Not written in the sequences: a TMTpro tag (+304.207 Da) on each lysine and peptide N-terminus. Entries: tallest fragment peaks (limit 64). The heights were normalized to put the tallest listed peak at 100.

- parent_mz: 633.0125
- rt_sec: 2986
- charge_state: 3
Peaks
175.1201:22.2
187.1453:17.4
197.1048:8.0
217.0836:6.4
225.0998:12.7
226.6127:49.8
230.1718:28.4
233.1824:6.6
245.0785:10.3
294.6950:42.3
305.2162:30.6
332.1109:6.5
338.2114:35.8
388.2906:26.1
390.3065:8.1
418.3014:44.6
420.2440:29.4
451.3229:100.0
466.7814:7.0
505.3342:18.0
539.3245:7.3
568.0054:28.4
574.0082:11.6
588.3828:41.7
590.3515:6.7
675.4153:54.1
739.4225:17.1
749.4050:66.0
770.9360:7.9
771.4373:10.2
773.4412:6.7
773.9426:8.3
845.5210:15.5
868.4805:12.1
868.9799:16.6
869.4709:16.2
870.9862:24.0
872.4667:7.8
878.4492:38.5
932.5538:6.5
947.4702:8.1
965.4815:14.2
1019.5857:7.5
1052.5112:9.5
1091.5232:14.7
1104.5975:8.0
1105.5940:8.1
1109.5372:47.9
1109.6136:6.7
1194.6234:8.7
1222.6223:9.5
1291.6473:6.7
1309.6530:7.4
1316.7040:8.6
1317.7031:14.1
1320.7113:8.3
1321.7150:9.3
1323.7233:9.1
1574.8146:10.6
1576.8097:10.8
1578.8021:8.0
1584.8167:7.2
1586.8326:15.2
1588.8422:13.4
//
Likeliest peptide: ISEDESSGLSHK - 99%
Calculated mass: 1896.0086 Da
Share of listed intensity explained: 58%
From protein: Bridge-like lipid transfer protein family member 3B (Bltp3b, A2RSJ4)
Observed mass: 1896.016 Da
Marked peaks: 197.1048 (int(SH-CO)); 217.0836 (int(SE)); 225.0998 (int(SH)); 245.0785 (int(ED)); 294.6950 (y_2^2); 305.2162 (cleaved tag); 332.1109 (int(SED)); 338.2114 (y_3^2); 390.3065 (a_1); 418.3014 (b_1); 451.3229 (y_1); 466.7814 (y_6^2); 505.3342 (b_2); 588.3828 (y_2); 675.4153 (y_3); 749.4050 (b_4); 845.5210 (y_5); 878.4492 (b_5); 932.5538 (y_6); 947.4702 (b_6-H2O); 965.4815 (b_6); 1019.5857 (y_7); 1052.5112 (b_7); 1091.5232 (b_8-H2O); 1109.5372 (b_8); 1194.6234 (a_9); 1222.6223 (b_9); 1291.6473 (b_10-H2O); 1309.6530 (b_10)

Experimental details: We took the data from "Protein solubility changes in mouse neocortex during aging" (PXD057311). In terms of species, the sample is from Mus musculus. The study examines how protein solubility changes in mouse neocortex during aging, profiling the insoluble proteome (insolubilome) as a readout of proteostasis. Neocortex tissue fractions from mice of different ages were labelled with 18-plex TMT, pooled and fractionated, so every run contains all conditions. Digestion enzyme: trypsin. Which instrument and fragmentation? Orbitrap Exploris 480 and HCD.